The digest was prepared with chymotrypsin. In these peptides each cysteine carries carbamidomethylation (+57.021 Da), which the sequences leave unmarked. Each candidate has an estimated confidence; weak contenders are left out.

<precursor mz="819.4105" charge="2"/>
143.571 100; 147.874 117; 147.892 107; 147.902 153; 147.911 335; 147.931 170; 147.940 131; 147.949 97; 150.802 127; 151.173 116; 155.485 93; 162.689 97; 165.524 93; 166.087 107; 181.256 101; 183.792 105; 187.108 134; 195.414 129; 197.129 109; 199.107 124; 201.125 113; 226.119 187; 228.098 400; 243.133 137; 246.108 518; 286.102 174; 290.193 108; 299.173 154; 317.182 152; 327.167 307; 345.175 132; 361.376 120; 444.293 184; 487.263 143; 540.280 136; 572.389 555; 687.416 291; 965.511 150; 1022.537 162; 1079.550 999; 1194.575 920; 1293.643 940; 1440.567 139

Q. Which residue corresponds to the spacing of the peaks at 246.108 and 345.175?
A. A residue mass of 99.068, that of valine (V), matches the observed gap of 99.067.

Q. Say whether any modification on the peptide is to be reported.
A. None to report.

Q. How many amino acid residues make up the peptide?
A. 16 residues in total.

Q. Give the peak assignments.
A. y4 = 444.293, y5 = 572.389, y6 = 687.416, y8 = 965.511, y9 = 1022.537, y10 = 1079.550, y10++ = 540.280, y11 = 1194.575, y12 = 1293.643, b3 = 246.108, b4 = 345.175, b3-H2O = 228.098, b4-H2O = 327.167, a4 = 317.182, internal-SV = 187.108

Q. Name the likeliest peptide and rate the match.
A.
1) TGSVVDGGYDDKGVRL | 0.99